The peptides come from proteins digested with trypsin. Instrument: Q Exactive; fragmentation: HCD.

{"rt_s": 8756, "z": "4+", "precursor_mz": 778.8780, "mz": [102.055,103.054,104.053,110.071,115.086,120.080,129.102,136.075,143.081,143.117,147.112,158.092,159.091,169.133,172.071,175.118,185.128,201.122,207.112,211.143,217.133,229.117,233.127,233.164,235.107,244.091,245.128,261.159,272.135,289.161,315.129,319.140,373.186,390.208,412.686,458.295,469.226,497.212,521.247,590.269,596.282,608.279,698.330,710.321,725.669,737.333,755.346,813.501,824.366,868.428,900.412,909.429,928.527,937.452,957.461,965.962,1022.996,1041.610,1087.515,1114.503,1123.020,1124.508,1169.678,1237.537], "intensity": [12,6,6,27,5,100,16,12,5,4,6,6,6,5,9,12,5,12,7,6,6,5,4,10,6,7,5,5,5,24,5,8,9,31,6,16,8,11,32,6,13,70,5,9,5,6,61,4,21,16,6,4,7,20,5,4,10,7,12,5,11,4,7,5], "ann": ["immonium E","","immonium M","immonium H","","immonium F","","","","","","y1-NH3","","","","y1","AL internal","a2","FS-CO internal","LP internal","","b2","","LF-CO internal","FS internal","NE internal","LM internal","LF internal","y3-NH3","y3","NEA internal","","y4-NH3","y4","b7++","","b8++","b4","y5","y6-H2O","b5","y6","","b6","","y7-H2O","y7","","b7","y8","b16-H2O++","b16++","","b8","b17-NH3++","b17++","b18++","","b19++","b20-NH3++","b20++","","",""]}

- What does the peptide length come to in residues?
  Residue count: 28.

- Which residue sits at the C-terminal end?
  Arginine, R.

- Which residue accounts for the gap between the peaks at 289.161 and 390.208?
  A difference of 101.047 is observed; it matches threonine (T), residue mass 101.048.

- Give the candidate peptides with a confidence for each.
  DLMHVNNLPTIDEHSTLNEALFSMTGGR (firm)

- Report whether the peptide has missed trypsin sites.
  The peptide contains none.

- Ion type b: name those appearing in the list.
  b2, b4, b5, b6, b7, b8, b16, b17, b18, b19 and b20.

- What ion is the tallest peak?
  m/z 120.080: immonium F, the immonium ion of phenylalanine.